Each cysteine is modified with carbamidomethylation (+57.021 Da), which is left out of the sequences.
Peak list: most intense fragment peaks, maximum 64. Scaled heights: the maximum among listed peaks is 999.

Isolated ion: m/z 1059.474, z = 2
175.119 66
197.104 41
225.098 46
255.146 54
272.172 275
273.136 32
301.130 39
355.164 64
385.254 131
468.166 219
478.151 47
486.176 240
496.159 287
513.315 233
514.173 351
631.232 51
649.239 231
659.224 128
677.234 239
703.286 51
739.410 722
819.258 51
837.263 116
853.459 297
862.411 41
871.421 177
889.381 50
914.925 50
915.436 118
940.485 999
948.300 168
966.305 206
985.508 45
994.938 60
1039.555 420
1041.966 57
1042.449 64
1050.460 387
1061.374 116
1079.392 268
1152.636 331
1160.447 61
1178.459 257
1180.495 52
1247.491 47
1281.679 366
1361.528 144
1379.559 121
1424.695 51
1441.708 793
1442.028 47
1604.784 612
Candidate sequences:
1. ECSHYCELVSNPEQLPR: 99%
Mods: only the fixed ones; Molecular formula: C88H136N26O31S2; Theoretical neutral mass: 2116.9306 Da; Bond coverage: 14 of 16; Precursor neutral mass: 2116.933 Da
Identified fragments:
mz,ion
175.119,y1 +R
272.172,y2 +P
385.254,y3 +L
513.315,y4 +Q
739.410,y6 +PE
853.459,y7 +N
940.485,y8 +S
1039.555,y9 +V
1152.636,y10 +L
1281.679,y11 +E
1441.708,y12 +C
1604.784,y13 +Y
871.421,y14(2+) +H
914.925,y15(2+) +S
514.173,b4
677.234,b5 +Y
837.263,b6 +C
966.305,b7 +E
1079.392,b8 +L
1178.459,b9 +V
255.146,y2-NH3
1424.695,y12-NH3
862.411,y14-H2O(2+)
496.159,b4-H2O
659.224,b5-H2O
819.258,b6-H2O
948.300,b7-H2O
1061.374,b8-H2O
1160.447,b9-H2O
1247.491,b10-H2O
1361.528,b11-H2O
486.176,a4
649.239,a5
1050.460,prec-H2O(2+)
197.104,SH-CO internal
225.098,SH internal
273.136,HY-CO internal
301.130,HY internal
355.164,PEQ internal

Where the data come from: Enzymatic digestion was performed using trypsin. The mass spectrometer used was Q Exactive HF, with HCD as the fragmentation method.